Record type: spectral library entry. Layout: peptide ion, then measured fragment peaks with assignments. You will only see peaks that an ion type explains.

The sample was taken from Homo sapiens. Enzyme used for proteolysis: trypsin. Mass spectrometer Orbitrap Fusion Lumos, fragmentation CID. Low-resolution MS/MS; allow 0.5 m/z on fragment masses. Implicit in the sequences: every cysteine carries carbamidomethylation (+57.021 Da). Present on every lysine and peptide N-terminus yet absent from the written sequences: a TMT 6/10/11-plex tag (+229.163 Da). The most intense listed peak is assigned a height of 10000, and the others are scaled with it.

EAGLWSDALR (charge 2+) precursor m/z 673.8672
> (331.19 m/z, 659) "a1"
> (359.15 m/z, 5762) "b1 or y3"
> (430.19 m/z, 501) "b2"
> (487.17 m/z, 650) "b3"
> (561.29 m/z, 679) "y5"
> (572.31 m/z, 742) "a4"
> (600.37 m/z, 1812) "b4"
> (664.91 m/z, 3486) "precursor-H2O 2+"
> (747.40 m/z, 1171) "y6"
> (786.36 m/z, 1038) "b5"
> (860.48 m/z, 518) "y7"
> (873.52 m/z, 835) "b6"
> (917.47 m/z, 1223) "y8"
> (988.48 m/z, 10000) "y9"
> (989.48 m/z, 776) "y9 isotope"
> (1059.50 m/z, 1724) "b8"
> (1172.57 m/z, 1742) "b9"
Probability correct: 99%

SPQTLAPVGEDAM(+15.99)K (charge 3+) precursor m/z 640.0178
> (355.28 m/z, 281) "y4 2+"
> (376.28 m/z, 1511) "y1"
> (378.75 m/z, 1185) "b5 2+"
> (414.31 m/z, 2581) "b2"
> (448.29 m/z, 931) "y6 2+"
> (462.82 m/z, 704) "b7 2+"
> (498.23 m/z, 800) "y7 2+"
> (512.40 m/z, 966) "b8 2+"
> (523.31 m/z, 1934) "y2"
> (537.37 m/z, 1218) "y8-H2O 2+"
> (540.79 m/z, 422) "b9 2+"
> (542.33 m/z, 396) "b3"
> (546.39 m/z, 10000) "y8 2+"
> (581.84 m/z, 1348) "y9 2+"
> (594.34 m/z, 1075) "y3"
> (605.41 m/z, 337) "b10 2+"
> (625.35 m/z, 508) "b4-H2O"
> (662.84 m/z, 204) "b11 2+"
> (698.46 m/z, 1218) "b12 2+"
> (709.41 m/z, 1146) "y4"
> (756.46 m/z, 1604) "b5"
> (757.48 m/z, 246) "b5 isotope"
> (771.90 m/z, 538) "b13 2+"
> (827.46 m/z, 8237) "b6"
> (828.47 m/z, 1342) "b6 isotope"
> (838.46 m/z, 705) "y5"
> (895.41 m/z, 1417) "y6"
> (896.32 m/z, 256) "y6 isotope"
> (1023.61 m/z, 897) "b8"
> (1073.52 m/z, 306) "y8-H2O"
> (1091.56 m/z, 2477) "y8"
> (1092.53 m/z, 491) "y8 isotope"
> (1162.60 m/z, 238) "y9"
Probability correct: 99%

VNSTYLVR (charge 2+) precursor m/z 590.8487
> (175.13 m/z, 1879) "y1"
> (257.11 m/z, 904) "y2-NH3"
> (301.25 m/z, 1102) "a1"
> (329.22 m/z, 1910) "b1"
> (369.96 m/z, 3218) "y6 2+"
> (443.26 m/z, 1002) "b2"
> (530.28 m/z, 852) "b3"
> (550.35 m/z, 778) "y4"
> (581.98 m/z, 10000) "precursor-H2O 2+"
> (613.30 m/z, 1256) "b4-H2O"
> (631.33 m/z, 1699) "b4"
> (651.34 m/z, 689) "y5"
> (738.40 m/z, 2057) "y6"
> (776.44 m/z, 696) "b5-H2O"
> (794.39 m/z, 6826) "b5"
> (835.44 m/z, 649) "y7-NH3"
> (852.41 m/z, 6147) "y7"
> (907.53 m/z, 9048) "b6"
> (978.57 m/z, 714) "a7"
> (1006.60 m/z, 9258) "b7"
Probability correct: 99%